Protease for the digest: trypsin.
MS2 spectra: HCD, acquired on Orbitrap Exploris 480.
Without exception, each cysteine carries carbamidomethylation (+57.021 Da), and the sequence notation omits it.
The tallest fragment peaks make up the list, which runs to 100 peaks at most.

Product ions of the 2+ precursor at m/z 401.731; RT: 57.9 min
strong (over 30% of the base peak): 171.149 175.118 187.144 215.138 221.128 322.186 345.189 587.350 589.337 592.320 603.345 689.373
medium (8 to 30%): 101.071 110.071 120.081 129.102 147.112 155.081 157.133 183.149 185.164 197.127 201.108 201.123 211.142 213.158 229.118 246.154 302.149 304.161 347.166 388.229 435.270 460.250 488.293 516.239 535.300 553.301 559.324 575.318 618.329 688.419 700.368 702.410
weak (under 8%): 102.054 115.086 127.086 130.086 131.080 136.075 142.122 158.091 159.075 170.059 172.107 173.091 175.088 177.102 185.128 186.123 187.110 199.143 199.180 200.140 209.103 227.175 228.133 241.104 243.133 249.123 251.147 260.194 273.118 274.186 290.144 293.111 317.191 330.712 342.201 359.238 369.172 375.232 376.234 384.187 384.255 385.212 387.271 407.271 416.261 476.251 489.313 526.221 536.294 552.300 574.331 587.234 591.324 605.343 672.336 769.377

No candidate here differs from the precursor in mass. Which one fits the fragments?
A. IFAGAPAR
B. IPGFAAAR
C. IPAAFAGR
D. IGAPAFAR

Choose B, IPGFAAAR. b and y ions matched: 5 for A, 9 for B, 5 for C and 4 for D.

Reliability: almost certain, 99%
Peak assignments: [(175.118, "y1"), (592.320, "y6"), (345.189, "y7++"), (689.373, "y7"), (535.300, "y5"), (120.081, "immonium F"), (183.149, "a2"), (388.229, "y4"), (302.149, "internal PGF"), (246.154, "y2"), (211.142, "b2"), (158.091, "y1-NH3"), (317.191, "y3"), (672.336, "y7-NH3")]